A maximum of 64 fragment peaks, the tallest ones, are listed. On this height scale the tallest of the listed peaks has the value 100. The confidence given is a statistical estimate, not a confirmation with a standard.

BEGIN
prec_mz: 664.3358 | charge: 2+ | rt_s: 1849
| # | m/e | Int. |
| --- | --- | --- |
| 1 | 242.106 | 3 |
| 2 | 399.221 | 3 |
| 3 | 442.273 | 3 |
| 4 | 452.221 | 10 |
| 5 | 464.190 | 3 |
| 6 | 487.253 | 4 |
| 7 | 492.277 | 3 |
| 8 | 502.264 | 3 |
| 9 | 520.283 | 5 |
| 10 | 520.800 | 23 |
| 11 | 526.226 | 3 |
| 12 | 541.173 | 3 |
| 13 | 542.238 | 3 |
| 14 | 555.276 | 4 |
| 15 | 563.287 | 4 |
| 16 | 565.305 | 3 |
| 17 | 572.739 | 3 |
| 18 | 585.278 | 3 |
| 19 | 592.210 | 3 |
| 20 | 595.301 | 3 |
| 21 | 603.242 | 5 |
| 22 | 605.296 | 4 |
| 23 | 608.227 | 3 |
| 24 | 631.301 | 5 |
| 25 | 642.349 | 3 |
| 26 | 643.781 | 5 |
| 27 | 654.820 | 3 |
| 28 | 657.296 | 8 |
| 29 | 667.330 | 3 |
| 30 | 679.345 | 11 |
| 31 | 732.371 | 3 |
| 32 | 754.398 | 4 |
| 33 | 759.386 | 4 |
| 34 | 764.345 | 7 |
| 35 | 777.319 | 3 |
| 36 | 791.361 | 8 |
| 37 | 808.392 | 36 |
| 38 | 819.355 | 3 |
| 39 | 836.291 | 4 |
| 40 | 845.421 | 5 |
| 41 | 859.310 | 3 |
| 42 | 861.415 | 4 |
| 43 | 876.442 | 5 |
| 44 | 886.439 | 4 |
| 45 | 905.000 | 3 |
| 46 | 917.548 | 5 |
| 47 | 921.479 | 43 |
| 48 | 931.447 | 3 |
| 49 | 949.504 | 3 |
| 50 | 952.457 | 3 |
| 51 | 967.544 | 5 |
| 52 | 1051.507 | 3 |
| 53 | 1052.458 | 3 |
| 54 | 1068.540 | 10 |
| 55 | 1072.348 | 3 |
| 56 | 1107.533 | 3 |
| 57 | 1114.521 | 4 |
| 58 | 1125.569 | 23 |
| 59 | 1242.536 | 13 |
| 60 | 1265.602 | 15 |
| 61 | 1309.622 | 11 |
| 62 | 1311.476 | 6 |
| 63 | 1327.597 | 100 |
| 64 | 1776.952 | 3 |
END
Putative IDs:
1) TTGFLENLYNR	0.99
Elemental formula: C59H90N16O19
Calculated monoisotopic mass: 1326.6568 Da
Share of listed intensity explained: 35%
Protein's organism: Periconia digitata
Observed mass: 1326.657 Da
Peak identities:
452.221 y3
565.305 y4
679.345 y5
808.392 y6
921.479 y7
1068.540 y8
1125.569 y9
563.287 y9++
520.283 b5
876.442 b8
791.361 y6-NH3
1051.507 y8-NH3
605.296 y10-NH3++
502.264 b5-H2O
631.301 b6-H2O
492.277 a5

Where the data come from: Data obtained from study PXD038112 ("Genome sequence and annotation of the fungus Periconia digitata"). The sample was taken from Periconia digitata. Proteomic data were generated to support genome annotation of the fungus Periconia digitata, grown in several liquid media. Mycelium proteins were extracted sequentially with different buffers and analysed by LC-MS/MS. Conditions of this sample: strain: Y3 (CNCM I-4278); material: mycelium. Digestion enzyme: trypsin. Instrument used: timsTOF Pro.